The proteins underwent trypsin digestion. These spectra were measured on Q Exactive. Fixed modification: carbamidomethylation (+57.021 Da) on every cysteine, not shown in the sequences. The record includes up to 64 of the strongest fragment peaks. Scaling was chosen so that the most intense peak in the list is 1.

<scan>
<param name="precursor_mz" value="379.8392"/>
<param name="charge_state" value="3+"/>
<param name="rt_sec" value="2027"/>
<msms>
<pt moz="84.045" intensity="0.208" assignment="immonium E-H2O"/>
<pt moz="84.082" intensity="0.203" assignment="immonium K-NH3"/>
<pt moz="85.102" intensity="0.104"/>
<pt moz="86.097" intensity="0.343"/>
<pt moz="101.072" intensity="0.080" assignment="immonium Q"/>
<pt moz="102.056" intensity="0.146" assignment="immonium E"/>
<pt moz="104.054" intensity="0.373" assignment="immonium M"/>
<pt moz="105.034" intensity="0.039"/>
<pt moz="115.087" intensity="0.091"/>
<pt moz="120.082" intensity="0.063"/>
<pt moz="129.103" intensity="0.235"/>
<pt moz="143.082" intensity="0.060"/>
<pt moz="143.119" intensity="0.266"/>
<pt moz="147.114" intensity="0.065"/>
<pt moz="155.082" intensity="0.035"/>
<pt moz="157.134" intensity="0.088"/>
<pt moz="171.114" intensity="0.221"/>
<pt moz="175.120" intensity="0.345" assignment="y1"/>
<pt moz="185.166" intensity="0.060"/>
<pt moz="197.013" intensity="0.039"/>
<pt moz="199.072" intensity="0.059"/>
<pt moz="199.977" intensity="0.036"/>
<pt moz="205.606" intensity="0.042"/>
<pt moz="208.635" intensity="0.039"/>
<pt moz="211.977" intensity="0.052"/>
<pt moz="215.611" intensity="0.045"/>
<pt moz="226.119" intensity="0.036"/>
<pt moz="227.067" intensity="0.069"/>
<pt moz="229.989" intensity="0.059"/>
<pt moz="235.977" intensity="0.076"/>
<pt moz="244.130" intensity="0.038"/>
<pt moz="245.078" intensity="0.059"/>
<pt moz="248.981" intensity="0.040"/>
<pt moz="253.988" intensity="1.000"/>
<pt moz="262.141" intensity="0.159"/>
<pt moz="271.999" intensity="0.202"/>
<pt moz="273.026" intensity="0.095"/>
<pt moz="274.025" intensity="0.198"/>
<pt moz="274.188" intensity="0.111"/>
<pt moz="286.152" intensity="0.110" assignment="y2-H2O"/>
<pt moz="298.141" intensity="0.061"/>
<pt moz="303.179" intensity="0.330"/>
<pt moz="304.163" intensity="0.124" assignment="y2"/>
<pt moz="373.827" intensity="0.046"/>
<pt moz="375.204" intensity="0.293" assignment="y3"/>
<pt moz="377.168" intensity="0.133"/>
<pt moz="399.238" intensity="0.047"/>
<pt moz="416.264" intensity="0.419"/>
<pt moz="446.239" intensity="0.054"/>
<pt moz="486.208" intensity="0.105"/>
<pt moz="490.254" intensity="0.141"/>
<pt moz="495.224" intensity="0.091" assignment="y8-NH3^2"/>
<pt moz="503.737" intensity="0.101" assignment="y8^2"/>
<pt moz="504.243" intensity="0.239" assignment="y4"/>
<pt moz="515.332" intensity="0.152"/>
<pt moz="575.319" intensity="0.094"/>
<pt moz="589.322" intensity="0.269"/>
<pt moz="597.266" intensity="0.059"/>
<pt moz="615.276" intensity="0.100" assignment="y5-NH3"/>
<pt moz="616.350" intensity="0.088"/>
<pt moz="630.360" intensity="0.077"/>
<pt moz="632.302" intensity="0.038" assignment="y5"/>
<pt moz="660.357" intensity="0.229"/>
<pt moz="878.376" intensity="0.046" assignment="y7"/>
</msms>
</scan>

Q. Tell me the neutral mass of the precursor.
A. 1136.496 Da; that is (m/z − 1.00728) times 3.

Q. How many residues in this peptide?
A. Length: 9 residues.

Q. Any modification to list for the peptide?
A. No, none.

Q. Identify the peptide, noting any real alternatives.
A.
1. MKDMQEAER [high, 99%]

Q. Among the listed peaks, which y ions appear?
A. y1, y2, y3, y4, y5, y7 and y8.

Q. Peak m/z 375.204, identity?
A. At m/z 375.204: y3, corresponding to the last 3 residues (AER), charge 1+.

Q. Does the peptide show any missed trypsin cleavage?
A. Cleavage did not occur after K2; the total is 1.

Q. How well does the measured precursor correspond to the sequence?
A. Compared with the calculated m/z (379.8391), the error amounts to +0.3 ppm.